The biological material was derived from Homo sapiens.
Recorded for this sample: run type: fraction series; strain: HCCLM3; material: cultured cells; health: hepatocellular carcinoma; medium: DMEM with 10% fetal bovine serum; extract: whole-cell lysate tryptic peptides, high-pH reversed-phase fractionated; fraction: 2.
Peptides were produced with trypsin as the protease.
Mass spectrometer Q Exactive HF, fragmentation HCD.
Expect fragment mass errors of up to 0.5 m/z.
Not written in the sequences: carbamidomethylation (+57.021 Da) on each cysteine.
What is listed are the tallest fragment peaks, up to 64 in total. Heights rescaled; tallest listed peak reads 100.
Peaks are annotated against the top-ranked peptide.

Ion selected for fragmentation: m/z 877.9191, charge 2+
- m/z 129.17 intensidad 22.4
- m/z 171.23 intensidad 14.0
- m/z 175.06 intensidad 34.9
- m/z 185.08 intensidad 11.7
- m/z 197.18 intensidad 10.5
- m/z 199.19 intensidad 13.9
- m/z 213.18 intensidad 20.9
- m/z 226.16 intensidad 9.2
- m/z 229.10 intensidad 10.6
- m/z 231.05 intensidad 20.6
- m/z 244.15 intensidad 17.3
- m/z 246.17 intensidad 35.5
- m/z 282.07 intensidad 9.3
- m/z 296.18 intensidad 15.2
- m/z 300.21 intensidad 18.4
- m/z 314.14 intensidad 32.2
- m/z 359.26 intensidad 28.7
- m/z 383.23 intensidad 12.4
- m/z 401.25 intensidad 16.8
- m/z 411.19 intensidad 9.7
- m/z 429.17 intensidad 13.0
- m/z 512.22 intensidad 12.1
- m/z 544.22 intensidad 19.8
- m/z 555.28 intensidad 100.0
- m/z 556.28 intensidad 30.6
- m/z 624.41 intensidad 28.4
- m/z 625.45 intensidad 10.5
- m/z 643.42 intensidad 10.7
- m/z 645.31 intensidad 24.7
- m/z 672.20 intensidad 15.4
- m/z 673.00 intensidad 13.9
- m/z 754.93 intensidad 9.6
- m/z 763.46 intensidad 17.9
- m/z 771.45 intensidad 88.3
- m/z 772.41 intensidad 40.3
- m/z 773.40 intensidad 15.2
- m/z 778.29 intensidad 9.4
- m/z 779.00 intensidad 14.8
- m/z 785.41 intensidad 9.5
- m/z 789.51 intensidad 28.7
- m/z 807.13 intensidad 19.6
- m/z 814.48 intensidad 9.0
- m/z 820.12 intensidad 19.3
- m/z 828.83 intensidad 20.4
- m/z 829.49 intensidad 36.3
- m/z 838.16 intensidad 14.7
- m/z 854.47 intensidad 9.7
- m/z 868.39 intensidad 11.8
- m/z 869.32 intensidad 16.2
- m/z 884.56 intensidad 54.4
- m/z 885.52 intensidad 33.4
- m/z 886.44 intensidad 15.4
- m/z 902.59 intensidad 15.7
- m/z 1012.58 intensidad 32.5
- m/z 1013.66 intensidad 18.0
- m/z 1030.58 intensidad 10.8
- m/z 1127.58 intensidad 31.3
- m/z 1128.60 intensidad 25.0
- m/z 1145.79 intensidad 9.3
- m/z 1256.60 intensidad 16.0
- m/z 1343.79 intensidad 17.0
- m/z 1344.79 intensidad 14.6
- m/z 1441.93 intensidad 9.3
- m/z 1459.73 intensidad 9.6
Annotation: 175.06 -> y(1) | 246.17 -> y(2) | 359.26 -> y(3) | 555.28 -> y(5) | 779.00 -> y(13)++ | 199.19 -> b(2) | 314.14 -> b(3) | 401.25 -> b(4) | 645.31 -> b(6) | 886.44 -> b(8) | 229.10 -> y(2)-NH3 | 624.41 -> y(6)-H3PO4 | 771.45 -> y(7)-H3PO4 | 884.56 -> y(8)-H3PO4 | 1012.58 -> y(9)-H3PO4 | 1127.58 -> y(10)-H3PO4 | 1343.79 -> y(12)-H3PO4 | 296.18 -> b(3)-H2O | 383.23 -> b(4)-H2O | 512.22 -> b(5)-H2O | 868.39 -> b(8)-H2O | 556.28 -> y(5) M+1 | 625.45 -> y(6)-H3PO4 M+1 | 772.41 -> y(7)-H3PO4 M+1 | 885.52 -> y(8)-H3PO4 M+1 | 1013.66 -> y(9)-H3PO4 M+1 | 1128.60 -> y(10)-H3PO4 M+1 | 1344.79 -> y(12)-H3PO4 M+1
Potential peptides:
1) TPDSEDKLFS[Phospho]PVIAR 98%
Mods: phosphorylation on S10
Intensity explained: 60%
Cleavages seen: 9 of 14
Taxon: Homo sapiens
Measured neutral mass: 1753.824 Da
Order not fixed by the main ion series: T1-P2, E5-D6, K7-L8, F9-S10, P11-V12